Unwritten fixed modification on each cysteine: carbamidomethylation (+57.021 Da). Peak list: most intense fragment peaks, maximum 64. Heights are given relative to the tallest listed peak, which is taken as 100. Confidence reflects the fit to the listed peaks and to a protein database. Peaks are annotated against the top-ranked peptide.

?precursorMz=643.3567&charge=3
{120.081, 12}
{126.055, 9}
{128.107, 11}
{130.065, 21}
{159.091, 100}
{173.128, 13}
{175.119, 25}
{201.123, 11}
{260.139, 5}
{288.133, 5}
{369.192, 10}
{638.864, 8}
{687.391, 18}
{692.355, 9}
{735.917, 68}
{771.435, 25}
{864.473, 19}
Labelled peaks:
175.119	y1
638.864	y11++
687.391	y12++
735.917	y13++
771.435	y14++
864.473	y15++
201.123	b2
369.192	b3-H2O
173.128	a2
260.139	int TW-CO
288.133	int TW
159.091	imm W
Shortlist: {"VTWAPPPSIELTNLLVR with a sodium ion in place of a proton (+21.982 Da) (unlocalised)": "40%"}
Measured neutral mass: 1927.048 Da

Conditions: Sample organism: Mus musculus. Sample details: strain: CD1; material: plasma; extract: heparin-bound fraction; health: normal pancreas. Peptides were produced with trypsin as the protease. Spectra were acquired on Q Exactive.